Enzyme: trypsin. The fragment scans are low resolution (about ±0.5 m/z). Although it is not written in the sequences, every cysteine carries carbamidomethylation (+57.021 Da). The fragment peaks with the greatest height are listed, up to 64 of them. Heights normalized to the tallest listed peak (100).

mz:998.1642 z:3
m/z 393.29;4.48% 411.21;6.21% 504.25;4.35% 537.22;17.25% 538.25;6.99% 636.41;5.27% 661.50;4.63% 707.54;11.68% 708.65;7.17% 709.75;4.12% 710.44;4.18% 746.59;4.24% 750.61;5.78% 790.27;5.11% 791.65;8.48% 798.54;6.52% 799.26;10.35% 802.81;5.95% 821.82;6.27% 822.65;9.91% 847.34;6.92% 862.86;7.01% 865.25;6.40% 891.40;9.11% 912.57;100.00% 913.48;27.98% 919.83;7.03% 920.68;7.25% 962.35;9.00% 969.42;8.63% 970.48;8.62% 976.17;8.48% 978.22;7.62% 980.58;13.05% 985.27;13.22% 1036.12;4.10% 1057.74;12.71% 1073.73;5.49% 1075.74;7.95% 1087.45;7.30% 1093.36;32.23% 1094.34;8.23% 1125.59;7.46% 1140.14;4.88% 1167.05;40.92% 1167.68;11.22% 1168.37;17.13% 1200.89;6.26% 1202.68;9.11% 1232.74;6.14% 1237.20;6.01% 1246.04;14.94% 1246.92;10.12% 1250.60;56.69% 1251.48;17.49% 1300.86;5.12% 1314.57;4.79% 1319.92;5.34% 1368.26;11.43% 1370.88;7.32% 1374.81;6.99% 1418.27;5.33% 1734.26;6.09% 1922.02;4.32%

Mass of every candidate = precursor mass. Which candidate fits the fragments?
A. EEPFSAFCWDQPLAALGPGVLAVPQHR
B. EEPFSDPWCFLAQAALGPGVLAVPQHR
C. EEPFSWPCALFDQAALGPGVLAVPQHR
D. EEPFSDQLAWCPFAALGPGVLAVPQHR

EEPFSAFCWDQPLAALGPGVLAVPQHR (A). b and y ions matched: 14 for A, 10 for B, 10 for C and 9 for D.

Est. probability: 99%
Ions assigned: 537.22 -> y4 | 636.41 -> y5 | 707.54 -> y6 | 1073.73 -> y10 | 1314.57 -> y13 | 798.54 -> y16++ | 1093.36 -> y20++ | 1167.05 -> y21++ | 1246.04 -> y23++ | 912.57 -> y25+++ | 790.27 -> b7-H2O | 538.25 -> y4 iso1